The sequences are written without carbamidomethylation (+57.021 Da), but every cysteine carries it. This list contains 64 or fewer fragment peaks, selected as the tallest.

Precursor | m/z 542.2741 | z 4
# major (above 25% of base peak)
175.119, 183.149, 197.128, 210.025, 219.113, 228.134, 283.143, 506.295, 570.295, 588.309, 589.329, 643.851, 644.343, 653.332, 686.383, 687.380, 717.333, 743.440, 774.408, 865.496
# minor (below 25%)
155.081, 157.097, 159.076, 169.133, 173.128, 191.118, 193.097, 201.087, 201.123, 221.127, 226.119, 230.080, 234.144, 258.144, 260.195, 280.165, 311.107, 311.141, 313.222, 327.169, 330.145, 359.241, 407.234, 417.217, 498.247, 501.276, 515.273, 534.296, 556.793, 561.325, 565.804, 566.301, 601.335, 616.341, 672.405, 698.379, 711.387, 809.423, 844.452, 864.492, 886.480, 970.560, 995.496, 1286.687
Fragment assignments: 260.195 is y2 | 407.234 is y3 | 570.295 is y4 | 717.333 is y5 | 159.076 is b2 | 417.217 is b7^2 | 515.273 is b9^2 | 565.804 is b10^2 | 1286.687 is b12 | 643.851 is b12^2 | 506.295 is y4-CH4SO | 653.332 is y5-CH4SO | 995.496 is y16-H2O^2 | 556.793 is b10-H2O^2 | 566.301 is b10^2 iso1
Best match: TGNKFERPVTVGYM[+15.9949]YM[+15.9949]LK, probability 0.99
Modifications: oxidation on M14 and oxidation on M16; Formula: C97H152N24O28S2; Monoisotopic mass: 2165.0649 Da; Mass error: +1.1 ppm; Share of listed intensity explained: 22%; Bonds covered: 9 of 17; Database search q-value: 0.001

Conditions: Protein digestion was performed with trypsin. Which instrument and fragmentation? Q Exactive and HCD.